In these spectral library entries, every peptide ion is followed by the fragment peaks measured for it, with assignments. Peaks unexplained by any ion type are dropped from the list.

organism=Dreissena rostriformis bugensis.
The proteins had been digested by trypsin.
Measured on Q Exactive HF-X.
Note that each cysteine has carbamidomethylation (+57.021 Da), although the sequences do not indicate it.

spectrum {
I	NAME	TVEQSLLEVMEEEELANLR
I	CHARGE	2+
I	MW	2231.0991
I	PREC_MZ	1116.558
peak_mz,Int.,annotation
173.129,325,a2
175.119,273,y1
201.123,364,b2
216.097,100,internal QS
240.098,177,internal EQ-H2O
258.108,204,internal EQ
288.201,119,y2
311.170,84,internal QSL-H2O
312.155,87,b3-H2O
329.183,86,internal QSL
330.166,143,b3
357.177,103,internal VEQ
402.248,317,y3
440.215,248,b4-H2O
458.223,101,b4
473.286,272,y4
527.239,95,b5-H2O
545.258,133,b5
586.369,291,y5
640.326,202,b6-H2O
658.336,119,b6
715.406,194,y6
753.414,168,b7-H2O
835.443,99,y14-H2O++
844.459,280,y7
882.464,117,b8-H2O
900.456,97,b8
973.490,336,y8
1102.535,579,y9
1233.578,999,y10
1332.646,568,y11
1443.672,157,y12-H2O
1461.688,601,y12
1574.776,516,y13
1687.876,110,y14
}
Assignment confidence: 0.99

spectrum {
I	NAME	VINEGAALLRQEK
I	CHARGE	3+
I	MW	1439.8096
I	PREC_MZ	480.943
peak_mz,Int.,annotation
101.071,150,Imm-Q
102.055,251,Imm-E
129.102,660,y1-H2O
130.086,323,y1-NH3
147.112,499,y1
185.165,999,a2
213.159,215,b2
493.291,232,y9++
557.814,166,y10++
574.330,599,b11-H2O++
606.319,122,y11-NH3++
614.836,314,y11++
671.375,115,y12++
673.396,592,y5
786.484,260,y6
857.520,271,y7
985.578,427,y9
}
Assignment confidence: 0.99

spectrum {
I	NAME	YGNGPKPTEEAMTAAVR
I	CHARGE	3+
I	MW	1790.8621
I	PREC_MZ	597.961
peak_mz,Int.,annotation
102.055,267,Imm-E
104.053,278,Imm-M
136.076,841,Imm-Y
175.119,531,y1
193.098,94,a2
221.093,126,b2
345.225,241,y3
416.262,480,y4
517.309,999,y5
630.336,91,y6-H2O
648.349,576,y6
719.388,313,y7
814.902,95,y16++
944.446,165,b9
1073.491,207,b10
1144.524,177,b11
1175.577,142,y11
}
Assignment confidence: 0.99

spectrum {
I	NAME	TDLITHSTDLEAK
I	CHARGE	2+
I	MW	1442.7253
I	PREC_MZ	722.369
peak_mz,Int.,annotation
110.071,282,Imm-H
129.102,999,y1-H2O
130.086,197,y1-NH3
147.113,378,y1
200.140,275,y2-H2O
201.124,229,y2-NH3
218.150,603,y2
450.726,159,y8++
460.275,199,y4
763.382,433,y7
900.446,421,y8
984.466,349,b9
1001.486,678,y9
1226.581,188,b11
}
Assignment confidence: 0.99